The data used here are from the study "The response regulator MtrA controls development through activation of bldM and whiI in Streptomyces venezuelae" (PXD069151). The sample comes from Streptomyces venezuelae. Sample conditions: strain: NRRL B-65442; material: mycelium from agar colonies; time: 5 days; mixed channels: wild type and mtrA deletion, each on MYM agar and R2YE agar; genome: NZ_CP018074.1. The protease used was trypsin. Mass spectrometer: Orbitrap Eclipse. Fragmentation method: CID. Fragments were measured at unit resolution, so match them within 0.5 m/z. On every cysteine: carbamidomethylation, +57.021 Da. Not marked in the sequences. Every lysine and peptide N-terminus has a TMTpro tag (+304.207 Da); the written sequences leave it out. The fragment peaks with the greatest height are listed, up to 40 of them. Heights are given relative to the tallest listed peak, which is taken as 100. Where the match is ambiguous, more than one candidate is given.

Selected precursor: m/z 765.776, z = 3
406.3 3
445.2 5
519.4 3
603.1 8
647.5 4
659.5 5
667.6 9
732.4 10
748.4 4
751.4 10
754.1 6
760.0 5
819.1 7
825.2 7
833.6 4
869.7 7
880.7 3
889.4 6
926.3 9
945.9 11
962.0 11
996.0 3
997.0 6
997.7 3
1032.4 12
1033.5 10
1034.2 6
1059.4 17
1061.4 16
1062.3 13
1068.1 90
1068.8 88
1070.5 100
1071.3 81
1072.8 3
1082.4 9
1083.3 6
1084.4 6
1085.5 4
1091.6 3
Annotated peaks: 445.2 is y4; 659.5 is y6; 603.1 is y8^2; 667.6 is y9^2; 732.4 is y10^2; 825.2 is y12^2; 945.9 is y14^2; 406.3 is b1; 519.4 is b2; 647.5 is b3; 833.6 is b5; 1091.6 is b7; 819.1 is b9^2; 869.7 is b10^2; 926.3 is b11^2; 962.0 is b12^2; 997.0 is b13^2; 1061.4 is b14^2; 760.0 is precursor-H2O^3
Hits:
* TLQGEEEKLTLAAQR, probability 99%
Modified residues: only the fixed ones; Chemical formula: C87[13C]14H173N23[15N]4O32; Calculated mass: 2294.3091 Da; Backbone bonds with an ion: 12 of 14; Measured neutral mass: 2294.306 Da